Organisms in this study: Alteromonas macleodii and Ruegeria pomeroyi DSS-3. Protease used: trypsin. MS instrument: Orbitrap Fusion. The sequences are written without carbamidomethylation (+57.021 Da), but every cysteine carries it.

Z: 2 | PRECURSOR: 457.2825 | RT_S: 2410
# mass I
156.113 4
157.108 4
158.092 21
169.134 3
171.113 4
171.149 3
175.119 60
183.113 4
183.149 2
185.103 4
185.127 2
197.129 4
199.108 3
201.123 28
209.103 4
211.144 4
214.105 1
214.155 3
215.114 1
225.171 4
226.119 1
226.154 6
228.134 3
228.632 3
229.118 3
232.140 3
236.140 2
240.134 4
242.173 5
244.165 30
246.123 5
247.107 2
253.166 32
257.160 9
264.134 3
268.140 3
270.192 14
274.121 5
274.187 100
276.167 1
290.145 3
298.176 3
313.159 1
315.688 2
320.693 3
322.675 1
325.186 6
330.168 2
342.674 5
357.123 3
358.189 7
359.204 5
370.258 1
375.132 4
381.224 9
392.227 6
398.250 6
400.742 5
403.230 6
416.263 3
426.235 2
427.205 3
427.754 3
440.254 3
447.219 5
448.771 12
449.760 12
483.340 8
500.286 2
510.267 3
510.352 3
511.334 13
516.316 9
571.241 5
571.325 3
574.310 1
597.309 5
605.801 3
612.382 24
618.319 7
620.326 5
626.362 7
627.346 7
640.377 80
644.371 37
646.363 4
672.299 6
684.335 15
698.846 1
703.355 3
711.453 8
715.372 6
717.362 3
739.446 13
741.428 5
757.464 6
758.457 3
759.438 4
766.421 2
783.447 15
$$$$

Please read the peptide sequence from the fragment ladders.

In neutral form, the 2+ precursor at m/z 457.2825 has a mass of 912.550 Da.

y ions in order from the C-terminus, measured from water plus a proton (19.018):
y1 175.119: +156.101 = R
y2 274.187: +99.068 = V
y3 403.230: +129.043 = E
y4 516.316: +113.086 = L/I
y5 644.371: +128.055 = Q
Subtract the last y ion from the whole peptide (MH+): 269.19 = a gap (could be L/I + R, in either order)

b ions, from the N-terminus, starting at a proton (1.007):
b2 270.192: +269.185 = a gap (could be L/I + R, in either order)
b3 398.250: +128.058 = Q
b4 511.334: +113.084 = L/I
b5 640.377: +129.043 = E
b6 739.446: +99.069 = V
(MH+ - H2O) less the final b ion: 156.10 = R

The steps fix (269.185 Da)QLEVR, where a mass stands for residues that they leave open. Mass does not tell L from I, so L stands for either.

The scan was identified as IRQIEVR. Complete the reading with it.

Gap 269.185 -> IR (269.185)
Calculated mass 912.550 Da; observed 912.550 Da.

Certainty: confident, 99%
Interpreted peaks: 175.119 [y1]; 274.187 [y2]; 403.230 [y3]; 516.316 [y4]; 644.371 [y5]; 400.742 [y6²⁺]; 270.192 [b2]; 398.250 [b3]; 511.334 [b4]; 640.377 [b5]; 320.693 [b5²⁺]; 739.446 [b6]; 157.108 [y1-H2O]; 158.092 [y1-NH3]; 257.160 [y2-NH3]; 626.362 [y5-H2O]; 627.346 [y5-NH3]; 783.447 [y6-NH3]; 392.227 [y6-NH3²⁺]; 253.166 [b2-NH3]; 381.224 [b3-NH3]; 370.258 [a3]; 483.340 [a4]; 612.382 [a5]; 711.453 [a6]; 448.771 [precursor-NH3²⁺]; 201.123 [int EV-CO]; 229.118 [int EV]